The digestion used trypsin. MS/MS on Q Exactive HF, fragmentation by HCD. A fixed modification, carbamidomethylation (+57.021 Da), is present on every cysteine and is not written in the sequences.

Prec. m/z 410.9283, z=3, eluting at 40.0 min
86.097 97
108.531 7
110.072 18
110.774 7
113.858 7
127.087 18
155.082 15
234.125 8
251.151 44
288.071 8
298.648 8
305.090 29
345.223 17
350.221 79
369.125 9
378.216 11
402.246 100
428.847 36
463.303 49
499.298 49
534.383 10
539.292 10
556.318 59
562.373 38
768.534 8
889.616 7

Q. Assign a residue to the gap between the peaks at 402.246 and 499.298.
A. The match is proline (P): gap 97.052, residue mass 97.053.

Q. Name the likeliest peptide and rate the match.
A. LHVLVIGPGLGR [99%]

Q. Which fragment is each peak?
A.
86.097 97 imm L/I
108.531 7 unknown
110.072 18 imm H
110.774 7 unknown
113.858 7 unknown
127.087 18 int. GP-CO
155.082 15 int. GP
234.125 8 unknown
251.151 44 b2+
288.071 8 unknown
298.648 8 unknown
305.090 29 unknown
345.223 17 y3+
350.221 79 b3+
369.125 9 unknown
378.216 11 unknown
402.246 100 y4+
428.847 36 unknown
463.303 49 b4+
499.298 49 y5+
534.383 10 unknown
539.292 10 y6-NH3+
556.318 59 y6+
562.373 38 b5+
768.534 8 unknown
889.616 7 unknown

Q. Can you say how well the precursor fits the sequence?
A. Calc. m/z 410.9276, error +1.8 ppm.

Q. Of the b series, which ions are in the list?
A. b2, b3, b4 and b5.

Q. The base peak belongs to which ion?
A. The m/z 402.246 peak is y4+, meaning the last 4 residues (GLGR), charge 1+.